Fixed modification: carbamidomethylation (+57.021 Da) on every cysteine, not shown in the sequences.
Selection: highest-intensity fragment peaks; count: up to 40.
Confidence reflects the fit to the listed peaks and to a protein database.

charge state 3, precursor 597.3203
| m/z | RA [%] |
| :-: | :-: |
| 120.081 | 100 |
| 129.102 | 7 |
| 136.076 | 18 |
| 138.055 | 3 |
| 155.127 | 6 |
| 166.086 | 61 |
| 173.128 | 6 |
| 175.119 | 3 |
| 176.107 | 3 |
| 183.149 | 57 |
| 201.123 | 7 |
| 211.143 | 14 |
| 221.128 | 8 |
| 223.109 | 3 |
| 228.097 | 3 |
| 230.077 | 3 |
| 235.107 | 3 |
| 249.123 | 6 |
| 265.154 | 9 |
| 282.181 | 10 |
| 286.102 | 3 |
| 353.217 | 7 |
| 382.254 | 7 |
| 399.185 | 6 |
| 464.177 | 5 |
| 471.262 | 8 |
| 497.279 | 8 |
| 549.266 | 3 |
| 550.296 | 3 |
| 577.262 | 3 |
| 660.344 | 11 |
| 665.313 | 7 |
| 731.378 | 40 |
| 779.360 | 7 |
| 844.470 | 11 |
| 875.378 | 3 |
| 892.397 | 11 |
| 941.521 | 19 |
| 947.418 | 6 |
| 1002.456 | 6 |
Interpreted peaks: 155.127 is y1, 382.254 is y3, 497.279 is y4, 660.344 is y5, 731.378 is y6, 844.470 is y7, 941.521 is y8, 471.262 is y8++, 223.109 is a2, 282.181 is PIA internal, 464.177 is AYDN internal, 136.076 is Y immonium
Top hit: YSESLLGVPIAYDNIK[Label:13C(6)15N(2)] (fairly high, 90%)
PTMs: a heavy SILAC label on K16
Monoisotopic mass: 1788.9389 Da
Precursor mass error: +0.1 ppm
Intensity explained: 29%
Protein match: DNA-directed RNA polymerase I subunit RPA43 (POLR1F, Q3B726)
Location: 82-97
Protein's organism: Homo sapiens
Neutral mass: 1788.939 Da

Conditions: Organism of origin: Homo sapiens. Sample details: strain: HEK293T; material: nuclear extract pull-down; extract: mononucleosome pull-down, in-gel digest; bait: H2AK119ub1 mononucleosome and unmodified H2A mononucleosome mixed. Proteolysis: trypsin. Run on Q Exactive, fragmented with HCD.